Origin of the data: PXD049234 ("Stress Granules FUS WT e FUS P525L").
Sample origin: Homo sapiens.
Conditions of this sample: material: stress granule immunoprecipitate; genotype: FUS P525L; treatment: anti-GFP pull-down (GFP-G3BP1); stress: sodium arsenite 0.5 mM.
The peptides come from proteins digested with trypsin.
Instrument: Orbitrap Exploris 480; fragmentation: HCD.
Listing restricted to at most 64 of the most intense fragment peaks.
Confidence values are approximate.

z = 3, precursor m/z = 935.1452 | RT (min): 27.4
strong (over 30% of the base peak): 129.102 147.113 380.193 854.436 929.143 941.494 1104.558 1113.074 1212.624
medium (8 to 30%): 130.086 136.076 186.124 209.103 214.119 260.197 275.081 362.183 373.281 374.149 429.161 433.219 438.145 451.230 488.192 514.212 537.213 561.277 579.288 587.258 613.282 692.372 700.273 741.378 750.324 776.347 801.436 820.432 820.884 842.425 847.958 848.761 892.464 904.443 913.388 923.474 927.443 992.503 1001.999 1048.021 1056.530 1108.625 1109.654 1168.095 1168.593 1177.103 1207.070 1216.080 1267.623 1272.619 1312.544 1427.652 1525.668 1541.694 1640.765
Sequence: ELHAQLQSSDGTGQSRPPLPSEDLLK
Confidence: 0.90
Modifications: none
Molecular formula: C119H195N35O43
Precursor mass error: -0.4 ppm
Intensity explained: 65%
Bond coverage: 12 of 25
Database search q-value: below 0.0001
Species: Homo sapiens
Measured neutral mass: 2802.414 Da
Residues whose order the peaks leave open: E1-L2, S8-D10, G11-R16, P17-L19, P20-D23
Peak identities:
mz,ion
129.102,y1-18
130.086,y1-17
147.113,y1
209.103,internal HA
260.197,y2
362.183,b3-18
373.281,y3
380.193,b3
429.161,internal PSED
433.219,b4-18
451.230,b4
561.277,b5-18
579.288,b5
692.372,b6
801.436,y7
820.432,b7
847.958,y16^2
854.436,y24^3
929.143,parent-18^3
992.503,y19^2
1001.999,b19^2
1048.021,y20-17^2
1056.530,y20^2
1104.558,y21-17^2
1108.625,y10
1113.074,y21^2
1168.095,y22-18^2
1168.593,y22-17^2
1177.103,y22^2
1207.070,b23-18^2
1212.624,y23^2
1216.080,b23^2
1272.619,b24^2